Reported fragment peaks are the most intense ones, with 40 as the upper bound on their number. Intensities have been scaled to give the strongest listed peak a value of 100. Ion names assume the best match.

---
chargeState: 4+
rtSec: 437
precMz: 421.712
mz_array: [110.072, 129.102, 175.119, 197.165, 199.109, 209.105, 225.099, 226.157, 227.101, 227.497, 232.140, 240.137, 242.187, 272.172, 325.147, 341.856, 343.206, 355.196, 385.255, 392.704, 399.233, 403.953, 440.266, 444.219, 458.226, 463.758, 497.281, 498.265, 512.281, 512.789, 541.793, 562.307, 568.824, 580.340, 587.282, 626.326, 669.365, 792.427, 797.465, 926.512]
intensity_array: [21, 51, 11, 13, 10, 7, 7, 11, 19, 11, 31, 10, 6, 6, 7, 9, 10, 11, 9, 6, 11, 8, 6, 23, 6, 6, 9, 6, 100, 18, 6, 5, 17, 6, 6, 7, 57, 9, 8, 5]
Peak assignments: 175.119 y1 | 343.206 y3 | 440.266 y4 | 497.281 y10++ | 626.326 y12++ | 403.953 y15++++ | 209.105 b2 | 587.282 b11++ | 110.072 immonium H
Putative IDs: {"AHSHEEASRPAAPPAR": "90%"}
Formula: C70H110N26O23
Monoisotopic mass: 1682.8237 Da
Explained intensity: 15%
From protein: Signal-induced proliferation-associated protein 1 (SIPA1, A0AAA9TDI5)
Location: 112-127
Order not shown by the fragments: S3-H4, A7-A11, P14-A15

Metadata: Species: Bos taurus. Conditions of this sample: strain: Holstein; material: rumen epithelium. Enzymatic digestion was performed using trypsin. The instrument was Q Exactive HF, and the fragmentation method was HCD.